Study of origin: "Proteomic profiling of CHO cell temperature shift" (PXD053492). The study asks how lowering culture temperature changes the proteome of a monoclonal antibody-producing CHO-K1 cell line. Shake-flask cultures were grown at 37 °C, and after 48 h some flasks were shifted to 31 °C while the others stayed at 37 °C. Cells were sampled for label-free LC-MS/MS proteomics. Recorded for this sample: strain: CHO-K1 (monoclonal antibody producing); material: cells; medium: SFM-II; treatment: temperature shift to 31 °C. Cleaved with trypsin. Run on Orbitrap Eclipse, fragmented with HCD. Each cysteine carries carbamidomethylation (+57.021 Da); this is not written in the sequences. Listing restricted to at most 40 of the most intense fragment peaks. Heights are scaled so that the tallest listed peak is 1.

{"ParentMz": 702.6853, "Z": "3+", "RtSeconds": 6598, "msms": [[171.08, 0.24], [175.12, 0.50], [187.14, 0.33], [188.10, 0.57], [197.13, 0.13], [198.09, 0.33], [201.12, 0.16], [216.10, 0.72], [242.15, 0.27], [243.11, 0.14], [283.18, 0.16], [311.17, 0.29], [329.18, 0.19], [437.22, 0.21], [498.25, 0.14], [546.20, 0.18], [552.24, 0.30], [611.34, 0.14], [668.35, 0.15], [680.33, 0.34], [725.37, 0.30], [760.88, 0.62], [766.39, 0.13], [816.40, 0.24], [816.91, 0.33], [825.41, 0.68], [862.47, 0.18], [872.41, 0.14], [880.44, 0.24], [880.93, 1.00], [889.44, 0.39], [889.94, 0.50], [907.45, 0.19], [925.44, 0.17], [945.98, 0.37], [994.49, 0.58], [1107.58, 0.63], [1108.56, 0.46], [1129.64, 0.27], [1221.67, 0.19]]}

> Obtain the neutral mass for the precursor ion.
2105.034 Da, from (m/z − 1.00728) × 3.

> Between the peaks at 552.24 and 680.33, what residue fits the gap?
Observed difference: 128.09. Matching residue: lysine (K). Residue mass: 128.09.

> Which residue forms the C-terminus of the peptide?
R = arginine.

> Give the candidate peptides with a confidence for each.
#1 NTLQEANDILSNLKDFDR [secure, 99%]

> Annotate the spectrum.
175.12 -> y1, 188.10 -> a2, 198.09 -> b2-H2O, 201.12 -> internal LS, 216.10 -> b2, 242.15 -> internal LQ, 311.17 -> b3-H2O, 329.18 -> b3, 437.22 -> y3, 552.24 -> y4, 668.35 -> y11(2+), 680.33 -> y5, 725.37 -> y12(2+), 760.88 -> y13(2+), 816.40 -> y14-H2O(2+), 816.91 -> y14-NH3(2+), 825.41 -> y14(2+), 880.44 -> y15-H2O(2+), 880.93 -> y15-NH3(2+), 889.44 -> y15(2+), 889.94 -> y15(2+) M+1, 907.45 -> y7, 945.98 -> y16(2+), 994.49 -> y8, 1107.58 -> y9

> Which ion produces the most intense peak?
What appears at m/z 880.93 is y15-NH3(2+), namely the last 15 residues (QEANDILSNLKDFDR), charge 2+ after loss of ammonia.

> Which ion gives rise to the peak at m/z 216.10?
m/z 216.10, ion b2, the first 2 residues (NT), charge 1+.